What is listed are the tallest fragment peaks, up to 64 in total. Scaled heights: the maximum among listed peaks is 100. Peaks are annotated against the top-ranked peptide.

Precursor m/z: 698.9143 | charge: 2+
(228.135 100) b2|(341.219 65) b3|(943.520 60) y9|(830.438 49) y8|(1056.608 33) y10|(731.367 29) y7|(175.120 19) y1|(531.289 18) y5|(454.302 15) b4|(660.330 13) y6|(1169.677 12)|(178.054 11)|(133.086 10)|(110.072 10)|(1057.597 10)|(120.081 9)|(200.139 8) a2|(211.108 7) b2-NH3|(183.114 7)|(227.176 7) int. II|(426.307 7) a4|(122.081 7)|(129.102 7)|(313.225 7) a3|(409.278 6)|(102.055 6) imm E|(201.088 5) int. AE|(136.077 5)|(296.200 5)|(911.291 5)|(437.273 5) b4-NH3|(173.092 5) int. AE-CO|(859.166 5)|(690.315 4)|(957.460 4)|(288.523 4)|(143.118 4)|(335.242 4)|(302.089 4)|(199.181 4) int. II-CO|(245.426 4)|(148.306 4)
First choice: LNIIIVAEGAIDR [firm]
Modifications: none; Precursor mass error: +3.9 ppm; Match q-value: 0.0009; Observed mass: 1395.814 Da

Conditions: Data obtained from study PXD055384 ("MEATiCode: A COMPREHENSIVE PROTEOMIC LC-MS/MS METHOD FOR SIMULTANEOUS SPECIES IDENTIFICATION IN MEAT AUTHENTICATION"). Sample details: extract: ammonium bicarbonate protein extract, tryptic digest. The protease used was trypsin. Data were collected with HCD fragmentation on Q Exactive.